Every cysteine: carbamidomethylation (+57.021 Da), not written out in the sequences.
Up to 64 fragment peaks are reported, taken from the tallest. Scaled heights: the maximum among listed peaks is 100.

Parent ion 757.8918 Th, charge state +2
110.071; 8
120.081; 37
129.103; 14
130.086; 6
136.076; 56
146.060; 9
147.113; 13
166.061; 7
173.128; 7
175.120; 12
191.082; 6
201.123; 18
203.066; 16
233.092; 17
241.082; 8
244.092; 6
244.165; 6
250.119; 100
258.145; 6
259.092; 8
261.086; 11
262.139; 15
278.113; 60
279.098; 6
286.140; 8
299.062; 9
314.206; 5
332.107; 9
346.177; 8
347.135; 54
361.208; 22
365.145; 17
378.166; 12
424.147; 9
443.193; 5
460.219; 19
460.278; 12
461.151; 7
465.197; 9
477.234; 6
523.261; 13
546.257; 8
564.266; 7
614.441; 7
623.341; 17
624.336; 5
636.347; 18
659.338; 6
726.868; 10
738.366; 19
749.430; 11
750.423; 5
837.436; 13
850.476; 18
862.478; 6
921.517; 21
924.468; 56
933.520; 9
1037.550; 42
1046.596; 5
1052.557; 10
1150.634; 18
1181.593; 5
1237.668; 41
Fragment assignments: y1+ +K at 147.113 | y2+ +D at 262.139 | y3+ +V at 361.208 | y4+ +V at 460.278 | y5+ +Y at 623.341 | y6+ +D at 738.366 | y7+ +V at 837.436 | y8+ +S at 924.468 | y9+ +L at 1037.550 | y10+ +L at 1150.634 | y11+ +S at 1237.668 | b2+ +NY at 278.113 | b3+ +S at 365.145 | y1-H2O+ at 129.103 | y1-NH3+ at 130.086 | b2-NH3+ at 261.086 | b3-H2O+ at 347.135 | b4-H2O+ at 460.219 | a2+ at 250.119 | internal SL-CO at 173.128 | internal SL at 201.123 | internal DY at 279.098 | internal SLL at 314.206 | internal VDY at 378.166 | internal SVDY at 465.197 | internal VDYV at 477.234 | Imm-Y at 136.076
Ranked matches: {"NYSLLSVDYVVDK": "99%"}
Mods: none
Monoisotopic mass: 1513.7664 Da
Error: +1.7 ppm
Share of listed intensity explained: 65%
Protein match: Sulfotransferase 2A1 (SULT2A1, Q06520)
Location: 230-242

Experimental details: Species of origin: Homo sapiens. The sample: run type: fraction series; strain: Hep3B; material: cells; health: hepatocellular carcinoma; method: Q Exactive, data-dependent LC-MS/MS; fraction: fraction 5. Peptide fragmentation: HCD.